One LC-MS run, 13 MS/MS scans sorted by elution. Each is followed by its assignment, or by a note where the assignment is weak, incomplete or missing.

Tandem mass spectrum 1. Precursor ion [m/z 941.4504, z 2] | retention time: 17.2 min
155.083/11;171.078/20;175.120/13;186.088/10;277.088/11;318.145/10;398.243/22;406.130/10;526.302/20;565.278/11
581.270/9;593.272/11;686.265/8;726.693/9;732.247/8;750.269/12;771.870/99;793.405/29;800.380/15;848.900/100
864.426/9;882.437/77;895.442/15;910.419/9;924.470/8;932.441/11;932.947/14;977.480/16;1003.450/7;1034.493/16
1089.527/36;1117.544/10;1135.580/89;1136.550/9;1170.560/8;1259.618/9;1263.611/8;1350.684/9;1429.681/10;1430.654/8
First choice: GQPGP[+15.9949]P[+15.9949]GPQGP[+15.9949]P[+15.9949]GIGYEGR - likely / GQP[+15.9949]GPP[+15.9949]GPQGP[+15.9949]P[+15.9949]GIGYEGR - long shot
Fragment annotation (top candidate): y(1) 175.12 | b(2) 186.09 | y(5) 581.27 | y(15) 2+ 771.87 | y(16) 2+ 800.38 | y(17) 2+ 848.90 | y(8) 864.43 | precursor-H2O 2+ 932.44 | precursor-NH3 2+ 932.95 | y(9) 977.48 | y(10) 1034.49 | y(12) 1259.62 | y(14) 1429.68

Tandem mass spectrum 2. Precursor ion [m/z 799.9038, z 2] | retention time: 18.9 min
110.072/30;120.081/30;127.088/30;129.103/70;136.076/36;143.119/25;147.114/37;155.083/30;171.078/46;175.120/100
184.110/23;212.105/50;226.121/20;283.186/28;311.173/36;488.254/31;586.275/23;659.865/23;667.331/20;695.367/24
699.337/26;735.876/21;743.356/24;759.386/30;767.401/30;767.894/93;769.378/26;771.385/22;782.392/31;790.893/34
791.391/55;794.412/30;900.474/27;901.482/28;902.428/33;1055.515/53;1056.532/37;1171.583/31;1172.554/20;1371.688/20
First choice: GERGSPGGPGAAGFPGAR as its M+1 isotope - long shot / LAQANGWGVM[+15.9949]VSH[+57.0215]R - long shot
Fragment annotation (top candidate): immonium F 120.08 | y(1) 175.12 | precursor-NH3 2+ 790.89 | precursor-NH3 2+ M+1 791.39 | y(10) 900.47 | y(10) M+1 901.48

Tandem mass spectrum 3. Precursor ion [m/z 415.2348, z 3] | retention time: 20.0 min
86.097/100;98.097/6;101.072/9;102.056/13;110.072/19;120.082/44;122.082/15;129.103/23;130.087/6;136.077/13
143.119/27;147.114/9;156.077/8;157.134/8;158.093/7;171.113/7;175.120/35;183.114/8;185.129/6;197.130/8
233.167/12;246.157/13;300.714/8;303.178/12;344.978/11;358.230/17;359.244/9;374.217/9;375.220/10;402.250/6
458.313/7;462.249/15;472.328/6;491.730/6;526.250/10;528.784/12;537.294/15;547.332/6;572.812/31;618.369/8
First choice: VAQDWLK[+28.0313]EAR - long shot
Fragment annotation: immonium L/I 86.10 | immonium Q 101.07 | immonium E 102.06 | a(2) 143.12 | y(1)-NH3 158.09 | b(2) 171.11 | y(1) 175.12 | y(2) 246.16 | y(8)-NH3 2+ 528.78 | y(8) 2+ 537.29 | y(9) 2+ 572.81

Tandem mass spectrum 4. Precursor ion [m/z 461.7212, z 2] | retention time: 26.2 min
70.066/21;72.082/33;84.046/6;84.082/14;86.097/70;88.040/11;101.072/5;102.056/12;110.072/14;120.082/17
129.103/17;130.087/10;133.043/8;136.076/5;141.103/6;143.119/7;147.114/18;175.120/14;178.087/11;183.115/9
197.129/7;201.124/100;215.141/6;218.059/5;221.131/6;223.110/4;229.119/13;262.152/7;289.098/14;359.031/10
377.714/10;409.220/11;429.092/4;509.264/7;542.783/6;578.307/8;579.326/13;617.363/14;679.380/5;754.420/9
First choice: [+27.9949]-ADEGISFR - long shot
Fragment annotation: immonium E-H2O 84.05 | immonium L/I 86.10 | immonium D 88.04 | immonium E 102.06 | immonium F 120.08 | y(1) 175.12 | y(3) 409.22 | y(5) 579.33

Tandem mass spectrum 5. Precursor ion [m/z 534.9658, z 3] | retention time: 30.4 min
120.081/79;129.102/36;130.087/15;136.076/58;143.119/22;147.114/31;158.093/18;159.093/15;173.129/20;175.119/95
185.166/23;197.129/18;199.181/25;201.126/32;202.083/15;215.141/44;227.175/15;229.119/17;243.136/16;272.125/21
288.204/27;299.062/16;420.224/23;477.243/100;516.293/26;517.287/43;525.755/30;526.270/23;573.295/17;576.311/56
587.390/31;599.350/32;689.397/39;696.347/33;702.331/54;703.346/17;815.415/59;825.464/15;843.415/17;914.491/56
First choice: unidentified

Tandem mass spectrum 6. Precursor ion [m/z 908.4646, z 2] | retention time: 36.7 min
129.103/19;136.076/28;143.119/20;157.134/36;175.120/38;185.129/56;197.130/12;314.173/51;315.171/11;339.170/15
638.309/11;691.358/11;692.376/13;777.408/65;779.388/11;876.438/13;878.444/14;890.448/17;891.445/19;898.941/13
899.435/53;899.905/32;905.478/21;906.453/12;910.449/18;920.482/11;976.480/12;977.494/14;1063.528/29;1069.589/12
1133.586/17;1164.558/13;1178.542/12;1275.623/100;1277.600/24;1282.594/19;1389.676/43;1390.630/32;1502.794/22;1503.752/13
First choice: AIEINPDSAQPYK[+27.9949]WR - very likely
Formula: C82H122N22O25
Error: +10.7 ppm
Explained intensity: 57%
Fragment annotation: immonium Y 136.08 | a(2) 157.13 | y(1) 175.12 | b(2) 185.13 | b(3) 314.17 | y(10) 2+ 638.31 | y(5) 777.41 | precursor-H2O 2+ 899.44 | y(6) 905.48 | y(8) 1063.53 | y(9) 1178.54 | y(10) 1275.62 | b(12)-NH3 1282.59 | y(11) 1389.68

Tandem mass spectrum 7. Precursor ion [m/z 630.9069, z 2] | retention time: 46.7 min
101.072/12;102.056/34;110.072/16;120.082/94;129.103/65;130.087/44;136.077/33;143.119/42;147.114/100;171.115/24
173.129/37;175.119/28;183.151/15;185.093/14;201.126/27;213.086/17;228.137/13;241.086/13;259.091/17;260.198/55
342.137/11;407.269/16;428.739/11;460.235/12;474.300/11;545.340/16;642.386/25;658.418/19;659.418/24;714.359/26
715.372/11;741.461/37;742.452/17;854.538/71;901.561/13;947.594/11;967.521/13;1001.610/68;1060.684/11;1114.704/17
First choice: SLLGK[+28.0313]DVLFLK - very likely
Formula: C61H105N13O15
Error: +11.0 ppm
Explained intensity: 66%
Fragment annotation: immonium F 120.08 | y(1)-H2O 129.10 | y(1)-NH3 130.09 | int LG-CO 143.12 | y(1) 147.11 | int LG 171.12 | a(2) 173.13 | b(2) 201.13 | y(2) 260.20 | y(3) 407.27 | y(8) 2+ 474.30 | b(6) 642.39 | b(7) 741.46 | b(8) 854.54 | y(8) 947.59 | b(9) 1001.61 | y(9) 1060.68 | b(10) 1114.70

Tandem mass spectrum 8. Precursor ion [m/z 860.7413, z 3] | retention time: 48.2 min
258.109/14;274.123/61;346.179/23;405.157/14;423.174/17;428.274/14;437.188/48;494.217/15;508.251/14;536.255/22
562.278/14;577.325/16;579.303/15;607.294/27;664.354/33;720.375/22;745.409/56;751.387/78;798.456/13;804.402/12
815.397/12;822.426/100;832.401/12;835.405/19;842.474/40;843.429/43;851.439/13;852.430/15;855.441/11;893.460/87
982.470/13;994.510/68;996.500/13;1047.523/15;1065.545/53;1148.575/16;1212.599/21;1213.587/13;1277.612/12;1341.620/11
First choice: LC[+57.0215]YVALDFEQEM[+15.9949]ATAASSSSLE[+14.0157]K - likely / LC[+57.0215]YVALDFEQEM[+15.9949]ATAASSSSLEK[+14.0157] - long shot
Fragment annotation (top candidate): int EQ 258.11 | b(2) 274.12 | int C[+57.0215]YV 423.17 | b(3) 437.19 | b(4) 536.26 | y(5) 577.33 | b(5) 607.29 | y(6) 664.35 | b(6) 720.38 | y(7) 751.39 | y(8) 822.43 | b(7) 835.41 | y(9) 893.46 | b(8) 982.47 | y(10) 994.51 | y(11) 1065.55 | y(13) 1341.62

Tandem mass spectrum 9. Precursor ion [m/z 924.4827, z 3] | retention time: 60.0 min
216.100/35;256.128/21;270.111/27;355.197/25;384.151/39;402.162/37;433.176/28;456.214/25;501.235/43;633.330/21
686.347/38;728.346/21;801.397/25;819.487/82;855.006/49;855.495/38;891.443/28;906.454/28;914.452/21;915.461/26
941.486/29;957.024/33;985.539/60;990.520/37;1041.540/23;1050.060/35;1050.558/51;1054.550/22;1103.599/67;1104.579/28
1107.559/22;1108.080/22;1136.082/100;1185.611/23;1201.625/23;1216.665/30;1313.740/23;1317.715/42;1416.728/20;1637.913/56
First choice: DATNVGDEGGFAPNILENK[+28.0313]EGLELLK - long shot
Fragment annotation: b(3)-H2O 270.11 | b(4)-H2O 384.15 | b(4) 402.16 | b(5) 501.24 | y(14) 2+ 819.49 | y(15) 2+ 855.01 | y(17) 2+ 957.02 | y(18) 2+ 985.54 | y(19)-NH3 2+ 1041.54 | y(19) 2+ 1050.06 | y(19) 2+ M+1 1050.56 | y(20) 2+ 1107.56 | y(21) 2+ 1136.08 | y(22) 2+ 1185.61 | y(11) 1313.74 | y(14) 1637.91

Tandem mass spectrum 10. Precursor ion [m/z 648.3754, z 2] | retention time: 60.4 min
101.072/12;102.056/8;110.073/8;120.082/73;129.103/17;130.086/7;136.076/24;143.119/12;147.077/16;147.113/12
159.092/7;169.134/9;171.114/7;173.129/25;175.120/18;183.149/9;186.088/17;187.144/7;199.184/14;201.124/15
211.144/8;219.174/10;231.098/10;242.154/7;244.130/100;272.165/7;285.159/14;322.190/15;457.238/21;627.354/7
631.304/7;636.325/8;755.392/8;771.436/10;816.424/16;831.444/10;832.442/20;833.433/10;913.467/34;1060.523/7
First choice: ANVIASALAQIPQ - likely
Fragment annotation: immonium Q 101.07 | y(1) 147.08 | b(2) 186.09 | y(2) 244.13 | b(3) 285.16 | b(7) 627.35

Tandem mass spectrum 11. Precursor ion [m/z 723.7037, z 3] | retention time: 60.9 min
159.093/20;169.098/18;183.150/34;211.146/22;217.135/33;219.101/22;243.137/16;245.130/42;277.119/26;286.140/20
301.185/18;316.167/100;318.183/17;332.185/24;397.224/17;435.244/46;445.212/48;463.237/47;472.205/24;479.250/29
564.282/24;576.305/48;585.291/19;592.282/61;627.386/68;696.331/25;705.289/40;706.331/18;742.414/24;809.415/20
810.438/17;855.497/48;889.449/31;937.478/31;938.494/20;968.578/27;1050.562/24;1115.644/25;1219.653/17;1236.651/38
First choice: [+27.9949]-SGLGELILPENEP[+15.9949]GSSIMPGK - long shot / [+27.9949]-SGLGELILPENEPGSSIM[+15.9949]PGK - long shot
Fragment annotation (top candidate): b(3) 286.14 | y(3) 301.19 | b(5) 472.21 | b(6) 585.29 | y(9) 889.45

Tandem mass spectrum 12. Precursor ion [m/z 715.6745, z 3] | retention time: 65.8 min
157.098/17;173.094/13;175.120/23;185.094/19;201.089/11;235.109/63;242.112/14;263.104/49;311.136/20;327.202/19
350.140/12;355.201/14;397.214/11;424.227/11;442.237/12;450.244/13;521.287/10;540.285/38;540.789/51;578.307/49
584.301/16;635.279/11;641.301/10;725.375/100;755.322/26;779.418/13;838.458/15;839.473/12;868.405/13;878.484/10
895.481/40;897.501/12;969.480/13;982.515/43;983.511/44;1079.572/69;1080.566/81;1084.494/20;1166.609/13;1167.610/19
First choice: not identified

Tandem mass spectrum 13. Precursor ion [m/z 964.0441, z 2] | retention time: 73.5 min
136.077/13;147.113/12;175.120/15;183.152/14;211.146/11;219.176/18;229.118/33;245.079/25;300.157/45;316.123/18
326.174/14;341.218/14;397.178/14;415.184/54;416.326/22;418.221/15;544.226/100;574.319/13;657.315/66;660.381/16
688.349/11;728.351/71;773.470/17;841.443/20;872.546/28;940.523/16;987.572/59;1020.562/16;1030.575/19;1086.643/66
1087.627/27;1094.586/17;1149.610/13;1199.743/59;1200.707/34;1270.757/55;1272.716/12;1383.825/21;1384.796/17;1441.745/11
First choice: DLADELALVDVIEDK[+28.0313]LK - very likely
Formula: C86H147N19O30
Error: +9.1 ppm
Explained intensity: 70%
Fragment annotation: y(1) 147.11 | b(2) 229.12 | int DE 245.08 | b(3) 300.16 | b(4)-H2O 397.18 | b(4) 415.18 | y(3) 416.33 | b(5) 544.23 | b(6) 657.32 | y(5) 660.38 | b(7) 728.35 | y(6) 773.47 | b(8) 841.44 | y(7) 872.55 | y(8) 987.57 | y(9) 1086.64 | y(10) 1199.74 | y(11) 1270.76 | y(12) 1383.83

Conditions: This one is from Homo sapiens. FFPE sections deparaffinized (xylene, ethanol series), lysed/reduced/alkylated at 99°C, trypsin digested, C18 desalted; EASY-nLC 1200 C18 75 min gradient on Q Exactive HF-X, DDA, HCD. Sample details: material: kidney biopsy, formalin-fixed paraffin-embedded; clinical group: focal segmental glomerulosclerosis (children). Digest: trypsin. Fragment ions were generated by HCD.